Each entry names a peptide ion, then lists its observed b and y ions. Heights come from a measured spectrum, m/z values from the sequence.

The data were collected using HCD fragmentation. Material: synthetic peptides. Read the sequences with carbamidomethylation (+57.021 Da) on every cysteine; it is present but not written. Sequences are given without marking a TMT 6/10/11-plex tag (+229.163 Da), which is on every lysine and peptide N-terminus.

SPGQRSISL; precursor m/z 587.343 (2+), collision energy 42
[132.102,13%] y1 | [219.134,35%] y2 | [317.202,100%] b1 | [378.222,34%] b5²⁺ | [421.738,21%] b6²⁺ | [429.246,3%] y8²⁺ |
[471.276,35%] b3 | [478.280,7%] b7²⁺ | [521.796,18%] b8²⁺ | [575.351,6%] y5 | [599.335,34%] b4 | [703.410,3%] y6 |
[760.431,8%] y7 | [842.468,3%] b6 | [857.484,56%] y8

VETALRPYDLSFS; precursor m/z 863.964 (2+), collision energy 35
[253.118,7%] y2 | [329.239,21%] b1 | [340.150,1%] y3 | [450.279,17%] b6²⁺ | [458.281,18%] b2 | [498.806,2%] b7²⁺ |
[559.329,8%] b3 | [580.337,5%] b8²⁺ | [630.366,19%] b4 | [637.851,100%] b9²⁺ | [694.393,9%] b10²⁺ | [737.909,18%] b11²⁺ |
[743.450,12%] b5 | [811.443,12%] b12²⁺ | [828.377,3%] y7 | [899.551,3%] b6 | [984.479,2%] y8 | [1097.563,2%] y9 |
[1159.667,1%] b8 | [1168.600,3%] y10 | [1269.647,5%] y11 | [1274.694,2%] b9 | [1387.778,1%] b10 | [1398.690,5%] y12

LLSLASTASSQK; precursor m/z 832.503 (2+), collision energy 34
[343.254,100%] b1 | [376.276,53%] y1 | [456.338,57%] b2 | [504.334,14%] y2 | [543.370,47%] b3 | [591.366,17%] y3 |
[656.454,30%] b4 | [678.398,23%] y4 | [727.492,33%] b5 | [749.435,18%] y5 | [814.524,17%] b6 | [850.483,15%] y6 |
[915.571,6%] b7 | [937.515,28%] y7 | [986.608,6%] b8 | [1008.552,28%] y8 | [1073.640,5%] b9 | [1121.636,11%] y9 |
[1160.672,2%] b10 | [1208.668,24%] y10 | [1288.731,3%] b11 | [1321.752,16%] y11